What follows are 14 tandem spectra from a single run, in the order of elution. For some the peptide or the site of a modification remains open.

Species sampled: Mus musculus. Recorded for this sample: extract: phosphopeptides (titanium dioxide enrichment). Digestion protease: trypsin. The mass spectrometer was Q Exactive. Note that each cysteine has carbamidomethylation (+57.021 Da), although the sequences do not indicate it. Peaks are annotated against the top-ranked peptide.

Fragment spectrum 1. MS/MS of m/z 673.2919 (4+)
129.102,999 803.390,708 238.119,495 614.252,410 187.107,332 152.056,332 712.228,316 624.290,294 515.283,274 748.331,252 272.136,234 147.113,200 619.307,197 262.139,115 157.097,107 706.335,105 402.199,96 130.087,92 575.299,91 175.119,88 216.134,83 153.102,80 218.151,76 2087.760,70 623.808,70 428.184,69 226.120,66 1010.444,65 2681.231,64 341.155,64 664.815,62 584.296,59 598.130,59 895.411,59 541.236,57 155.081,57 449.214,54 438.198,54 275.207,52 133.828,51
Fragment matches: 147.113 -> y(1), 262.139 -> y(2), 619.307 -> y(7), 706.335 -> y(8), 803.390 -> y(9), 402.199 -> y(9)++, 272.136 -> b(2), 712.228 -> b(6), 129.102 -> y(1)-H2O, 130.087 -> y(1)-NH3, 341.155 -> b(3)-H3PO4, 428.184 -> b(4)-H3PO4, 614.252 -> b(6)-H3PO4, 541.236 -> b(11)-H3PO4++
Top hit: RDS[Phospho]SEGPPGSEGHGGGQSKPSSGGGVDK
Posterior probability: 0.65
Alternative assignments: RDSS[Phospho]EGPPGSEGHGGGQSKPSSGGGVDK - 0.25
Positional isomers that this scan does not fully resolve.

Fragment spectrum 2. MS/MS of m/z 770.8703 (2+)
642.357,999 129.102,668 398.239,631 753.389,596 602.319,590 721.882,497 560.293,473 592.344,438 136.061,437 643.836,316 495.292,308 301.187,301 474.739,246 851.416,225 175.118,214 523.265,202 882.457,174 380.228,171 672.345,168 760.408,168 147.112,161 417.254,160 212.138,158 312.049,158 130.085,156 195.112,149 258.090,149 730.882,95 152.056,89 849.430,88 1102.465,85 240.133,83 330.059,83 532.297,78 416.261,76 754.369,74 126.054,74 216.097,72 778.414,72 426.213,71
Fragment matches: 147.112 -> y(1), 301.187 -> y(3), 398.239 -> y(4), 495.292 -> y(5), 592.344 -> y(6), 849.430 -> y(8), 602.319 -> y(11)++, 130.085 -> y(1)-NH3, 380.228 -> y(4)-H2O, 643.836 -> y(12)-H3PO4++, 672.345 -> y(13)-H3PO4++, 240.133 -> b(3)-H3PO4, 851.416 -> b(8)-H3PO4, 426.213 -> b(8)-H3PO4++, 474.739 -> b(9)-H3PO4++, 523.265 -> b(10)-H3PO4++, 129.102 -> a(2), 721.882 -> prec-H3PO4++, 195.112 -> internal PP, 258.090 -> internal PC
Top hit: VGT[Phospho]PTRPCPPPPGK
Posterior probability: 0.98

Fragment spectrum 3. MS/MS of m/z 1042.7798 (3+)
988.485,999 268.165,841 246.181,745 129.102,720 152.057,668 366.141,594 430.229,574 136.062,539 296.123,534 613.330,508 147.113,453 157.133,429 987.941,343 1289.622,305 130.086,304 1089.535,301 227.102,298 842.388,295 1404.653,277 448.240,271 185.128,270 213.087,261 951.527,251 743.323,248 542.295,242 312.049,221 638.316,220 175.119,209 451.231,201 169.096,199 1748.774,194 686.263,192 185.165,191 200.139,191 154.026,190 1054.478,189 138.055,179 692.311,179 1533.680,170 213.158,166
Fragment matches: 147.113 -> y(1), 246.181 -> y(2), 448.240 -> y(4), 692.311 -> y(6), 988.485 -> y(9), 1089.535 -> y(10), 1289.622 -> y(12), 1404.653 -> y(13), 1533.680 -> y(14), 1748.774 -> y(16), 987.941 -> y(18)++, 185.128 -> b(2), 366.141 -> b(3), 129.102 -> y(1)-H2O, 130.086 -> y(1)-NH3, 430.229 -> y(4)-H2O, 268.165 -> b(3)-H3PO4, 638.316 -> b(7)-H3PO4, 1054.478 -> b(12)-H3PO4, 157.133 -> a(2), 169.096 -> internal PA, 200.139 -> internal AK, 213.087 -> internal PD, 227.102 -> internal PE, 686.263 -> internal PESQED
Top hit: ALT[Phospho]PDSASSGANPESQEDAETPAKEDSDVK
Posterior probability: 0.65
Alternative assignments: ALTPDS[Phospho]ASSGANPESQEDAETPAKEDSDVK - 0.10; ALTPDSASS[Phospho]GANPESQEDAETPAKEDSDVK - 0.10; ALTPDSAS[Phospho]SGANPESQEDAETPAKEDSDVK - 0.05
Positional isomers that this scan does not fully resolve.

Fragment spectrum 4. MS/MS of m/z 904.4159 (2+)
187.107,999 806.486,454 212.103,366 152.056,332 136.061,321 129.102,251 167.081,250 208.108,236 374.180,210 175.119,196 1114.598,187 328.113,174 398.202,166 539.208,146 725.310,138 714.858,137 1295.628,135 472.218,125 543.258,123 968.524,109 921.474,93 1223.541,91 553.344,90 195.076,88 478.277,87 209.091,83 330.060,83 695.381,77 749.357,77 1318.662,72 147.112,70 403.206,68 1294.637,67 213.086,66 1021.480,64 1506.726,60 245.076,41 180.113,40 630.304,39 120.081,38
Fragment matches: 187.107 -> y(2), 398.202 -> y(4), 725.310 -> y(7), 1318.662 -> y(13), 208.108 -> b(2)-H2O, 209.091 -> b(2)-NH3, 328.113 -> internal PDD, 539.208 -> internal PDDPN
Top hit: QPPS[Phospho]PASKPLPDDPNPA
Posterior probability: 0.85
Alternative assignments: something else - 0.15

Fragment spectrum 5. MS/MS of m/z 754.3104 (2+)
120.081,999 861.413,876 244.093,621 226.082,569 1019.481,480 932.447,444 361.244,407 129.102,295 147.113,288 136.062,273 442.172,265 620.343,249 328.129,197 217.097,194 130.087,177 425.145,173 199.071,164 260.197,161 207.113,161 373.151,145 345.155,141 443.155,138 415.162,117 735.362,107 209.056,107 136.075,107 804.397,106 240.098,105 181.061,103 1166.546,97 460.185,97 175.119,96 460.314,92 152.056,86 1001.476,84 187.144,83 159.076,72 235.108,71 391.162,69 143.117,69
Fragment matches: 147.113 -> y(1), 260.197 -> y(2), 361.244 -> y(3), 460.314 -> y(4), 620.343 -> y(5), 244.093 -> b(2), 391.162 -> b(3), 129.102 -> y(1)-H2O, 130.087 -> y(1)-NH3, 804.397 -> y(7)-H3PO4, 861.413 -> y(8)-H3PO4, 932.447 -> y(9)-H3PO4, 1019.481 -> y(10)-H3PO4, 1166.546 -> y(11)-H3PO4, 226.082 -> b(2)-H2O, 373.151 -> b(3)-H2O, 460.185 -> b(4)-H2O, 159.076 -> internal SA, 207.113 -> internal FS-CO, 217.097 -> internal FS-H2O, 235.108 -> internal FS, 120.081 -> immonium F
Top hit: ENFSAGS[Phospho]DCVTLK
Posterior probability: 0.99

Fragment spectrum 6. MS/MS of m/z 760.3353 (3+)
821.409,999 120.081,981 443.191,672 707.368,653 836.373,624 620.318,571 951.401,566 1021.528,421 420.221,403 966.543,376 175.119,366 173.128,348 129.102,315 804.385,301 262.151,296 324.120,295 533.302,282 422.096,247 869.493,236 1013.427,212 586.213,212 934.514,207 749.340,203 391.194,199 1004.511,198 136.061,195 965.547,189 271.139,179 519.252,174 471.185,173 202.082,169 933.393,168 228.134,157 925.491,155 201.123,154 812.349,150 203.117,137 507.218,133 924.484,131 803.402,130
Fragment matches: 175.119 -> y(1), 420.221 -> y(4), 533.302 -> y(5), 707.368 -> y(7), 821.409 -> y(8), 1021.528 -> y(10), 803.402 -> y(8)-H2O, 804.385 -> y(8)-NH3, 812.349 -> b(8)-H3PO4, 1013.427 -> b(10)-H3PO4, 507.218 -> b(10)-H3PO4++, 129.102 -> a(2), 173.128 -> internal SL-CO, 201.123 -> internal SL, 202.082 -> internal NS, 228.134 -> internal LN, 120.081 -> immonium F
Top hit: GVS[Phospho]GDREENSFSLNSSISSAR
Posterior probability: 0.90

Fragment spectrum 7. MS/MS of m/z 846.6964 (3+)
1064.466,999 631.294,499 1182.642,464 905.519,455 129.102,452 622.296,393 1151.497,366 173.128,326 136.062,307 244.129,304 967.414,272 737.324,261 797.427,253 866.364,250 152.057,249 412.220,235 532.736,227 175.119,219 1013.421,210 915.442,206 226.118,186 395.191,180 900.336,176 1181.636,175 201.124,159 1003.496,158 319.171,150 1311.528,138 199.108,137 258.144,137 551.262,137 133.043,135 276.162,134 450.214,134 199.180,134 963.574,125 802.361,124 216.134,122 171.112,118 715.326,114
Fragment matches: 175.119 -> y(1), 319.171 -> y(3), 450.214 -> y(4), 551.262 -> y(5), 622.296 -> y(6), 737.324 -> y(7), 866.364 -> y(8), 967.414 -> y(9), 1064.466 -> y(10), 532.736 -> y(10)++, 1151.497 -> y(11), 1311.528 -> y(12), 201.124 -> b(2), 900.336 -> b(8), 1013.421 -> b(9), 802.361 -> b(8)-H3PO4, 915.442 -> b(9)-H3PO4, 173.128 -> a(2), 171.112 -> internal PT-CO, 199.108 -> internal PT, 216.134 -> internal SK, 133.043 -> immonium C(cam)
Top hit: SLSKS[Phospho]DSDLLTCSPTEDATMGSR
Posterior probability: 0.40
Alternative assignments: SLS[Phospho]KSDSDLLTCSPTEDATMGSR - 0.35; SLSKSDS[Phospho]DLLTCSPTEDATMGSR - 0.20
Positional isomers that this scan does not fully resolve.

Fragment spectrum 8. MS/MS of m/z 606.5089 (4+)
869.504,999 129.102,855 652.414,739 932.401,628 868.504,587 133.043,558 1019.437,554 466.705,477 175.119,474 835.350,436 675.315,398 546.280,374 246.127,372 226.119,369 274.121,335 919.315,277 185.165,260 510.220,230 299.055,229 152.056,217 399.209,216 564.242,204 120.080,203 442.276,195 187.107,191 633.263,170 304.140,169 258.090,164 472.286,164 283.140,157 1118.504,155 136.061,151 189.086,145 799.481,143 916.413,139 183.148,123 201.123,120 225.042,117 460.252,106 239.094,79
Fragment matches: 175.119 -> y(1), 399.209 -> y(3), 546.280 -> y(4), 675.315 -> y(5), 835.350 -> y(6), 932.401 -> y(7), 466.705 -> y(7)++, 1019.437 -> y(8), 510.220 -> y(8)++, 1118.504 -> y(9), 189.086 -> b(2), 919.315 -> b(8), 564.242 -> internal PHDVD, 120.080 -> immonium F, 133.043 -> immonium C(cam)
Top hit: STS[Phospho]PHDVDLCLVSPCEFSHR
Posterior probability: 0.98

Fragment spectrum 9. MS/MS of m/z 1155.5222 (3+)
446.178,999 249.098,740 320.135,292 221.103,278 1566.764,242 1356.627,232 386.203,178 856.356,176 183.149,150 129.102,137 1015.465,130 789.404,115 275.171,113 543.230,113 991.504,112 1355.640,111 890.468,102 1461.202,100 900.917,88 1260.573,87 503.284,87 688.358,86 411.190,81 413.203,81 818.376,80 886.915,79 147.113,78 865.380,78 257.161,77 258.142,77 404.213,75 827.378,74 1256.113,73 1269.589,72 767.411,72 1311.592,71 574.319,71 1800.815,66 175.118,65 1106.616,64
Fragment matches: 147.113 -> y(1), 275.171 -> y(2), 404.213 -> y(3), 503.284 -> y(4), 574.319 -> y(5), 688.358 -> y(6), 789.404 -> y(7), 991.504 -> y(9), 1269.589 -> y(11), 1356.627 -> y(12), 1566.764 -> y(14), 1256.113 -> y(23)++, 1461.202 -> y(27)++, 249.098 -> b(2), 320.135 -> b(3), 129.102 -> y(1)-H2O, 257.161 -> y(2)-H2O, 258.142 -> y(2)-NH3, 386.203 -> y(3)-H2O, 1355.640 -> y(25)-NH3++, 446.178 -> b(5)-H3PO4, 543.230 -> b(6)-H3PO4, 856.356 -> b(9)-H3PO4, 1311.592 -> b(13)-H3PO4, 827.378 -> b(17)-H3PO4++, 1800.815 -> b(18)-H3PO4, 900.917 -> b(18)-H3PO4++, 221.103 -> a(2), 411.190 -> internal PPTD, 413.203 -> internal PISD
Top hit: [Gln->pyro-Glu]-QHAGS[Phospho]PPTDMRPAPTSGFPISDYTTTNAVEQK
Posterior probability: 0.99

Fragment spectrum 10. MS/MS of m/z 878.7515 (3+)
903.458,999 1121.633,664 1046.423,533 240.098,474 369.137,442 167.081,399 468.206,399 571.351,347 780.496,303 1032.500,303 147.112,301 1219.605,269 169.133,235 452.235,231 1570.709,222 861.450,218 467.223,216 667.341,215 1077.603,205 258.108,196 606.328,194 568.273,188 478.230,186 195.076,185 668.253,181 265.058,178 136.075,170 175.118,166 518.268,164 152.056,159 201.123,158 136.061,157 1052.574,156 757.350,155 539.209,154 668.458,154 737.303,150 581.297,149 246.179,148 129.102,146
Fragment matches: 147.112 -> y(1), 246.179 -> y(2), 606.328 -> y(5), 903.458 -> y(8), 452.235 -> y(8)++, 1032.500 -> y(9), 129.102 -> y(1)-H2O, 240.098 -> b(2)-NH3, 369.137 -> b(3)-NH3, 467.223 -> b(4)-H2O, 468.206 -> b(4)-NH3, 581.297 -> b(5)-NH3
Top hit: QQEVLVSLPS[Phospho]PSEQEPAECSLVK
Posterior probability: 0.35
Alternative assignments: QQEVLVS[Phospho]LPSPSEQEPAECSLVK - 0.20; something else - 0.45
Positional isomers that this scan does not fully resolve.

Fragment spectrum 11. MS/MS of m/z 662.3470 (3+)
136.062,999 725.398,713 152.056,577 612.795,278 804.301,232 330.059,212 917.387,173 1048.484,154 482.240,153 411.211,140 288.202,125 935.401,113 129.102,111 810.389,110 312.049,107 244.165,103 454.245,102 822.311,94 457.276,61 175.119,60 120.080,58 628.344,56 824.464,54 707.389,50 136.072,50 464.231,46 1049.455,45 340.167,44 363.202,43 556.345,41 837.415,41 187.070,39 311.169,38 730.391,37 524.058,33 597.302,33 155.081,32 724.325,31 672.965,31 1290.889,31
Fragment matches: 244.165 -> y(2), 628.344 -> y(5), 725.398 -> y(6), 363.202 -> y(6)++, 824.464 -> y(7), 822.311 -> b(7), 935.401 -> b(8), 1048.484 -> b(9), 129.102 -> y(1)-H2O, 707.389 -> y(6)-H2O, 411.211 -> b(4)-H3PO4, 804.301 -> b(7)-H2O, 837.415 -> b(8)-H3PO4, 917.387 -> b(8)-H2O, 482.240 -> internal PPTW
Top hit: RNS[Phospho]APESILLVPPTWPK
Posterior probability: 0.99

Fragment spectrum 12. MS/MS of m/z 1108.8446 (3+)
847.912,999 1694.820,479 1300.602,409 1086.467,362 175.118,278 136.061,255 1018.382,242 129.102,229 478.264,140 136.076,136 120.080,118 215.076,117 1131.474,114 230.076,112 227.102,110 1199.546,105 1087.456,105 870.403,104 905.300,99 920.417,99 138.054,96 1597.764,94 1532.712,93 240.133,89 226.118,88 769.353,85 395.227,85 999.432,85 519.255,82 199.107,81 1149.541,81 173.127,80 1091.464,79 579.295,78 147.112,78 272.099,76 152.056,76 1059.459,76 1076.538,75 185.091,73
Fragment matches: 175.118 -> y(1), 519.255 -> y(4), 769.353 -> y(6), 870.403 -> y(7), 999.432 -> y(8), 1086.467 -> y(9), 1199.546 -> y(10), 1300.602 -> y(11), 1597.764 -> y(14), 1694.820 -> y(15), 847.912 -> y(15)++, 905.300 -> b(7), 1018.382 -> b(8), 1131.474 -> b(9), 920.417 -> b(8)-H3PO4, 1532.712 -> b(14)-H3PO4, 199.107 -> internal PT, 395.227 -> internal PPTV, 136.076 -> immonium Y
Top hit: RTYS[Phospho]SDDILDDGVLPPTVTLSETSYQSER
Posterior probability: 0.35
Alternative assignments: RTYSS[Phospho]DDILDDGVLPPTVTLSETSYQSER - 0.35; RT[Phospho]YSSDDILDDGVLPPTVTLSETSYQSER - 0.15
Positional isomers that this scan does not fully resolve.

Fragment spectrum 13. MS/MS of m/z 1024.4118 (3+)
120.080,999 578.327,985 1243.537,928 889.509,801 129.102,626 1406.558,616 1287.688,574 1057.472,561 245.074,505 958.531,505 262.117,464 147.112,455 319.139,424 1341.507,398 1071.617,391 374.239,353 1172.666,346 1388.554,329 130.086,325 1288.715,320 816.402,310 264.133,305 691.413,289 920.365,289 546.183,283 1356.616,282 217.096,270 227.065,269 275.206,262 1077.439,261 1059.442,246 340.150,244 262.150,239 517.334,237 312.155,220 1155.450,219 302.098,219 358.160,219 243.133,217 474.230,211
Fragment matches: 147.112 -> y(1), 275.206 -> y(2), 517.334 -> y(4), 245.074 -> b(2), 358.160 -> b(3), 1077.439 -> b(9), 1406.558 -> b(12), 129.102 -> y(1)-H2O, 130.086 -> y(1)-NH3, 816.402 -> y(7)-H3PO4, 1155.450 -> y(10)-H3PO4, 1341.507 -> y(12)-H3PO4, 227.065 -> b(2)-H2O, 340.150 -> b(3)-H2O, 1388.554 -> b(12)-H2O
Top hit: EDLESMDKEVDDILGEGS[Phospho]DDS[Phospho]DIEKK
Posterior probability: 0.90

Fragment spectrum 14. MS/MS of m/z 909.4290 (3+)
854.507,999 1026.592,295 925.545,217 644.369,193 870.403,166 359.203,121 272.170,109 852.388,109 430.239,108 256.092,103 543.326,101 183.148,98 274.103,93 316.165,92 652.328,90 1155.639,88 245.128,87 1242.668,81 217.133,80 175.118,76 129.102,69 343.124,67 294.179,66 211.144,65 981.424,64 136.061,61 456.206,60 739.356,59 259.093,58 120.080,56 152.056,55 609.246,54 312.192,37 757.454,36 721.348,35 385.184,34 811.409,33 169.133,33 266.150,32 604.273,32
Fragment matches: 175.118 -> y(1), 272.170 -> y(2), 359.203 -> y(3), 430.239 -> y(4), 543.326 -> y(5), 644.369 -> y(6), 757.454 -> y(7), 854.507 -> y(8), 925.545 -> y(9), 1026.592 -> y(10), 1155.639 -> y(11), 1242.668 -> y(12), 274.103 -> b(3), 256.092 -> b(3)-H2O, 456.206 -> b(5)-H3PO4, 652.328 -> b(7)-H3PO4, 739.356 -> b(8)-H3PO4, 870.403 -> b(9)-H3PO4, 183.148 -> internal PL-CO, 211.144 -> internal PL, 217.133 -> internal PF-CO, 245.128 -> internal PF, 294.179 -> internal PLT-H2O, 312.192 -> internal PLT, 316.165 -> internal PFA, 604.273 -> internal PFASNS, 120.080 -> immonium F
Top hit: ASDLS[Phospho]PVSMPFASNSETAPLTLASPR
Posterior probability: 0.85
Alternative assignments: ASDLSPVS[Phospho]MPFASNSETAPLTLASPR - 0.05
Positional isomers that this scan does not fully resolve.